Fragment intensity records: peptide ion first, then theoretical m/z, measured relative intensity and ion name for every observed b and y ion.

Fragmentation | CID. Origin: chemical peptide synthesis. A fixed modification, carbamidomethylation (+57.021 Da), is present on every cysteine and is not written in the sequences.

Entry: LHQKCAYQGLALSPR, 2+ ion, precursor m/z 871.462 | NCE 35
```
pic 251.150 intensité 15 = b2
pic 272.172 intensité 3 = y2
pic 357.219 intensité 7 = y7²⁺
pic 359.204 intensité 31 = y3
pic 379.209 intensité 34 = b3
pic 421.248 intensité 6 = y8²⁺
pic 451.221 intensité 3 = b7²⁺
pic 472.288 intensité 14 = y4
pic 507.304 intensité 20 = b4
pic 538.298 intensité 6 = y10²⁺
pic 543.325 intensité 36 = y5
pic 543.761 intensité 36 = b9²⁺
pic 600.303 intensité 6 = b10²⁺
pic 618.314 intensité 23 = y11²⁺
pic 635.822 intensité 8 = b11²⁺
pic 656.409 intensité 8 = y6
pic 667.334 intensité 9 = b5
pic 682.361 intensité 15 = y12²⁺
pic 692.364 intensité 9 = b12²⁺
pic 713.430 intensité 36 = y7
pic 738.372 intensité 21 = b6
pic 746.390 intensité 53 = y13²⁺
pic 784.406 intensité 9 = b14²⁺
pic 814.920 intensité 65 = y14²⁺
pic 841.489 intensité 100 = y8
pic 901.435 intensité 23 = b7
pic 1004.552 intensité 51 = y9
pic 1029.493 intensité 18 = b8
pic 1075.589 intensité 51 = y10
pic 1086.515 intensité 4 = b9
pic 1199.599 intensité 15 = b10
pic 1235.620 intensité 91 = y11
pic 1270.636 intensité 11 = b11
pic 1363.715 intensité 49 = y12
pic 1383.720 intensité 36 = b12
pic 1470.752 intensité 7 = b13
pic 1491.774 intensité 39 = y13
pic 1567.805 intensité 9 = b14
```

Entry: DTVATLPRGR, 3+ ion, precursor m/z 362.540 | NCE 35
```
pic 175.119 intensité 1 = y1
pic 194.624 intensité 1 = y3²⁺
pic 217.082 intensité 15 = b2
pic 232.140 intensité 1 = y2
pic 243.151 intensité 1 = y4²⁺
pic 299.693 intensité 5 = y5²⁺
pic 316.150 intensité 4 = b3
pic 385.735 intensité 100 = y7²⁺
pic 388.242 intensité 1 = y3
pic 435.269 intensité 99 = y8²⁺
pic 456.251 intensité 1 = b9²⁺
pic 485.294 intensité 1 = y4
pic 485.793 intensité 1 = y9²⁺
pic 488.235 intensité 1 = b5
pic 598.378 intensité 1 = y5
pic 601.319 intensité 1 = b6
pic 699.426 intensité 1 = y6
```

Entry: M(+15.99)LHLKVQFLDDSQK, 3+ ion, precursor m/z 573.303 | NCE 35
```
pic 199.596 intensité 1 = b3²⁺
pic 239.119 intensité 2 = y4²⁺
pic 256.138 intensité 1 = b4²⁺
pic 261.127 intensité 7 = b2
pic 275.171 intensité 2 = y2
pic 320.186 intensité 2 = b5²⁺
pic 353.174 intensité 2 = y6²⁺
pic 362.203 intensité 41 = y3
pic 369.720 intensité 3 = b6²⁺
pic 398.186 intensité 11 = b3
pic 426.709 intensité 3 = y7²⁺
pic 433.749 intensité 4 = b7²⁺
pic 477.230 intensité 28 = y4
pic 490.738 intensité 5 = y8²⁺
pic 507.284 intensité 16 = b8²⁺
pic 511.270 intensité 16 = b4
pic 540.272 intensité 28 = y9²⁺
pic 563.826 intensité 33 = b9²⁺
pic 592.257 intensité 33 = y5
pic 604.320 intensité 14 = y10²⁺
pic 621.339 intensité 17 = b10²⁺
pic 639.365 intensité 9 = b5
pic 660.862 intensité 52 = y11²⁺
pic 678.853 intensité 55 = b11²⁺
pic 705.341 intensité 34 = y6
pic 722.369 intensité 9 = b12²⁺
pic 729.391 intensité 100 = y12²⁺
pic 738.433 intensité 9 = b6
pic 785.933 intensité 19 = y13²⁺
pic 786.398 intensité 19 = b13²⁺
pic 852.410 intensité 38 = y7
pic 866.492 intensité 6 = b7
pic 980.468 intensité 3 = y8
pic 1013.560 intensité 2 = b8
pic 1079.537 intensité 4 = y9
pic 1126.644 intensité 1 = b9
pic 1207.632 intensité 5 = y10
pic 1320.716 intensité 1 = y11
```

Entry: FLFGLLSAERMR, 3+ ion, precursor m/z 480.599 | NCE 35
```
pic 153.583 intensité 1 = y2²⁺
pic 175.119 intensité 1 = y1
pic 261.160 intensité 12 = b2
pic 296.155 intensité 1 = y4²⁺
pic 306.159 intensité 1 = y2
pic 331.674 intensité 1 = y5²⁺
pic 375.190 intensité 1 = y6²⁺
pic 408.228 intensité 2 = b3
pic 431.732 intensité 2 = y7²⁺
pic 462.261 intensité 4 = y3
pic 465.250 intensité 1 = b4
pic 488.274 intensité 1 = y8²⁺
pic 516.785 intensité 8 = y9²⁺
pic 567.819 intensité 1 = b10²⁺
pic 578.334 intensité 1 = b5
pic 590.319 intensité 100 = y10²⁺
pic 591.303 intensité 15 = y4
pic 633.339 intensité 1 = b11²⁺
pic 646.861 intensité 4 = y11²⁺
pic 691.418 intensité 1 = b6
pic 749.372 intensité 1 = y6
pic 778.450 intensité 1 = b7
pic 849.487 intensité 1 = b8
pic 862.456 intensité 1 = y7
```

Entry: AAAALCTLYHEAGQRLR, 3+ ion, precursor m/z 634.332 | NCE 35
```
pic 214.119 intensité 8 = b3
pic 285.156 intensité 8 = b4
pic 288.203 intensité 2 = y2
pic 315.196 intensité 1 = y5²⁺
pic 350.714 intensité 7 = y6²⁺
pic 398.240 intensité 7 = b5
pic 415.236 intensité 4 = y7²⁺
pic 444.304 intensité 2 = y3
pic 483.765 intensité 10 = y8²⁺
pic 558.270 intensité 2 = b6
pic 565.297 intensité 10 = y9²⁺
pic 572.363 intensité 4 = y4
pic 601.287 intensité 3 = b11²⁺
pic 621.839 intensité 14 = y10²⁺
pic 629.384 intensité 3 = y5
pic 659.318 intensité 2 = b7
pic 665.316 intensité 2 = b13²⁺
pic 672.363 intensité 30 = y11²⁺
pic 700.421 intensité 2 = y6
pic 729.346 intensité 3 = b14²⁺
pic 752.378 intensité 100 = y12²⁺
pic 772.402 intensité 3 = b8
pic 807.396 intensité 2 = b15²⁺
pic 808.920 intensité 74 = y13²⁺
pic 844.438 intensité 55 = y14²⁺
pic 863.938 intensité 6 = b16²⁺
pic 879.957 intensité 77 = y15²⁺
pic 915.476 intensité 2 = y16²⁺
pic 935.466 intensité 1 = b9
pic 966.523 intensité 1 = y8
pic 1072.524 intensité 1 = b10
pic 1129.586 intensité 1 = y9
pic 1201.567 intensité 1 = b11
pic 1242.670 intensité 1 = y10
pic 1457.684 intensité 1 = b14
```

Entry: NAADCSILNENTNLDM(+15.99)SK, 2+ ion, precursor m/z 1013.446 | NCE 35
```
pic 372.151 intensité 4 = b4
pic 381.180 intensité 9 = y3
pic 496.207 intensité 36 = y4
pic 532.182 intensité 4 = b5
pic 591.259 intensité 2 = y10²⁺
pic 609.291 intensité 14 = y5
pic 619.214 intensité 2 = b6
pic 704.343 intensité 8 = y12²⁺
pic 723.334 intensité 26 = y6
pic 732.298 intensité 22 = b7
pic 747.859 intensité 36 = y13²⁺
pic 824.382 intensité 25 = y7
pic 827.874 intensité 14 = y14²⁺
pic 845.382 intensité 20 = b8
pic 885.388 intensité 8 = y15²⁺
pic 920.906 intensité 22 = y16²⁺
pic 938.425 intensité 39 = y8
pic 956.425 intensité 6 = y17²⁺
pic 959.425 intensité 21 = b9
pic 1067.467 intensité 30 = y9
pic 1088.468 intensité 11 = b10
pic 1181.510 intensité 100 = y10
pic 1202.511 intensité 11 = b11
pic 1294.594 intensité 86 = y11
pic 1303.558 intensité 11 = b12
pic 1407.678 intensité 18 = y12
pic 1417.601 intensité 12 = b13
pic 1494.710 intensité 17 = y13
pic 1530.685 intensité 16 = b14
pic 1645.712 intensité 10 = b15
pic 1654.741 intensité 6 = y14
pic 1769.768 intensité 8 = y15
pic 1792.748 intensité 6 = b16
pic 1879.780 intensité 6 = b17
```

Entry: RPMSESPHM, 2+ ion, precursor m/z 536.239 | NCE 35
```
pic 236.105 intensité 1 = y4²⁺
pic 254.161 intensité 3 = b2
pic 287.117 intensité 13 = y2
pic 301.142 intensité 1 = b5²⁺
pic 344.658 intensité 2 = b6²⁺
pic 384.170 intensité 17 = y3
pic 385.202 intensité 3 = b3
pic 393.184 intensité 6 = b7²⁺
pic 458.189 intensité 1 = y8²⁺
pic 461.714 intensité 100 = b8²⁺
pic 471.202 intensité 48 = y4
pic 472.234 intensité 6 = b4
pic 600.245 intensité 1 = y5
pic 601.276 intensité 15 = b5
pic 687.277 intensité 4 = y6
pic 688.308 intensité 31 = b6
pic 785.361 intensité 7 = b7
pic 818.317 intensité 5 = y7
pic 915.370 intensité 4 = y8
pic 922.420 intensité 2 = b8
```

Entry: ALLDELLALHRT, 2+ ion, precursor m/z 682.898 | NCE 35
```
pic 276.167 intensité 11 = y2
pic 298.213 intensité 2 = b3
pic 412.261 intensité 1 = y7²⁺
pic 413.226 intensité 35 = y3
pic 413.239 intensité 35 = b4
pic 476.782 intensité 4 = y8²⁺
pic 526.310 intensité 39 = y4
pic 534.296 intensité 8 = y9²⁺
pic 542.282 intensité 10 = b5
pic 545.319 intensité 1 = b10²⁺
pic 590.838 intensité 32 = y10²⁺
pic 597.347 intensité 53 = y5
pic 623.369 intensité 100 = b11²⁺
pic 647.380 intensité 4 = y11²⁺
pic 655.366 intensité 18 = b6
pic 710.431 intensité 37 = y6
pic 768.450 intensité 11 = b7
pic 823.515 intensité 19 = y7
pic 839.487 intensité 20 = b8
pic 952.557 intensité 21 = y8
pic 952.571 intensité 21 = b9
pic 1067.584 intensité 14 = y9
pic 1089.630 intensité 15 = b10
pic 1180.668 intensité 6 = y10
pic 1245.731 intensité 1 = b11
pic 1293.753 intensité 1 = y11
```

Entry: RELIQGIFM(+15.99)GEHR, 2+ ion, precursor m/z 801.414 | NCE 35
```
pic 286.151 intensité 3 = b2
pic 312.178 intensité 45 = y2
pic 349.203 intensité 1 = b6²⁺
pic 396.677 intensité 2 = y6²⁺
pic 399.235 intensité 3 = b3
pic 405.745 intensité 1 = b7²⁺
pic 441.220 intensité 1 = y3
pic 453.219 intensité 2 = y7²⁺
pic 479.279 intensité 1 = b8²⁺
pic 498.242 intensité 7 = y4
pic 512.319 intensité 4 = b4
pic 581.308 intensité 3 = b10²⁺
pic 602.301 intensité 1 = y10²⁺
pic 640.378 intensité 6 = b5
pic 645.277 intensité 3 = y5
pic 658.843 intensité 2 = y11²⁺
pic 697.399 intensité 3 = b6
pic 714.359 intensité 4 = b12²⁺
pic 723.364 intensité 7 = y12²⁺
pic 792.346 intensité 100 = y6
pic 810.483 intensité 4 = b7
pic 905.430 intensité 2 = y7
pic 957.552 intensité 6 = b8
pic 962.451 intensité 4 = y8
pic 1090.510 intensité 4 = y9
pic 1104.587 intensité 3 = b9
pic 1161.609 intensité 1 = b10
pic 1203.594 intensité 2 = y10
pic 1290.651 intensité 46 = b11
pic 1316.678 intensité 3 = y11
pic 1427.710 intensité 24 = b12
pic 1445.721 intensité 6 = y12
```

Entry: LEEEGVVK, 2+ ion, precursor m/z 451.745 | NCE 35
```
pic 147.113 intensité 2 = y1
pic 243.134 intensité 36 = b2
pic 246.181 intensité 3 = y2
pic 266.160 intensité 1 = y5²⁺
pic 330.682 intensité 1 = y6²⁺
pic 345.250 intensité 1 = y3
pic 372.177 intensité 3 = b3
pic 395.203 intensité 1 = y7²⁺
pic 402.271 intensité 5 = y4
pic 501.219 intensité 2 = b4
pic 531.314 intensité 9 = y5
pic 558.241 intensité 1 = b5
pic 657.309 intensité 2 = b6
pic 660.356 intensité 100 = y6
pic 756.377 intensité 3 = b7
pic 789.399 intensité 16 = y7
```

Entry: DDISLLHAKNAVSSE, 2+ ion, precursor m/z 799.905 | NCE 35
```
pic 231.061 intensité 1 = b2
pic 235.092 intensité 3 = y2
pic 322.124 intensité 16 = y3
pic 344.145 intensité 9 = b3
pic 403.206 intensité 2 = y8²⁺
pic 421.193 intensité 6 = y4
pic 431.177 intensité 11 = b4
pic 433.224 intensité 1 = b8²⁺
pic 471.736 intensité 5 = y9²⁺
pic 492.230 intensité 4 = y5
pic 497.272 intensité 2 = b9²⁺
pic 528.278 intensité 3 = y10²⁺
pic 544.261 intensité 14 = b5
pic 554.293 intensité 7 = b10²⁺
pic 584.820 intensité 4 = y11²⁺
pic 589.812 intensité 15 = b11²⁺
pic 606.273 intensité 7 = y6
pic 628.336 intensité 20 = y12²⁺
pic 639.346 intensité 42 = b12²⁺
pic 657.345 intensité 22 = b6
pic 682.862 intensité 26 = b13²⁺
pic 684.878 intensité 93 = y13²⁺
pic 726.378 intensité 25 = b14²⁺
pic 734.368 intensité 47 = y7
pic 742.391 intensité 32 = y14²⁺
pic 794.404 intensité 1 = b7
pic 805.405 intensité 28 = y8
pic 865.441 intensité 43 = b8
pic 942.464 intensité 100 = y9
pic 993.536 intensité 29 = b9
pic 1055.548 intensité 40 = y10
pic 1107.579 intensité 7 = b10
pic 1168.632 intensité 8 = y11
pic 1178.616 intensité 32 = b11
pic 1255.664 intensité 9 = y12
pic 1277.685 intensité 83 = b12
pic 1364.717 intensité 5 = b13
pic 1368.748 intensité 1 = y13
pic 1451.749 intensité 1 = b14
```

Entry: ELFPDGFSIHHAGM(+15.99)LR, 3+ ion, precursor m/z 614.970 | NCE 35
```
pic 175.119 intensité 1 = y1
pic 218.123 intensité 1 = y3²⁺
pic 243.134 intensité 5 = b2
pic 246.634 intensité 1 = y4²⁺
pic 282.152 intensité 1 = y5²⁺
pic 288.203 intensité 1 = y2
pic 350.682 intensité 1 = y6²⁺
pic 390.202 intensité 4 = b3
pic 419.211 intensité 1 = y7²⁺
pic 435.238 intensité 1 = y3
pic 475.753 intensité 3 = y8²⁺
pic 487.255 intensité 2 = b4
pic 492.260 intensité 2 = y4
pic 519.269 intensité 11 = y9²⁺
pic 563.297 intensité 2 = y5
pic 572.277 intensité 1 = b10²⁺
pic 592.803 intensité 3 = y10²⁺
pic 602.282 intensité 2 = b5
pic 621.314 intensité 11 = y11²⁺
pic 640.807 intensité 1 = b11²⁺
pic 659.304 intensité 1 = b6
pic 676.325 intensité 1 = b12²⁺
pic 678.828 intensité 6 = y12²⁺
pic 700.356 intensité 1 = y6
pic 727.354 intensité 100 = y13²⁺
pic 778.354 intensité 1 = b14²⁺
pic 800.888 intensité 29 = y14²⁺
pic 806.372 intensité 1 = b7
pic 834.896 intensité 1 = b15²⁺
pic 837.415 intensité 1 = y7
pic 857.430 intensité 2 = y15²⁺
pic 893.404 intensité 1 = b8
pic 950.499 intensité 1 = y8
pic 1006.488 intensité 1 = b9
pic 1037.531 intensité 1 = y9
pic 1143.547 intensité 1 = b10
pic 1241.621 intensité 1 = y11
```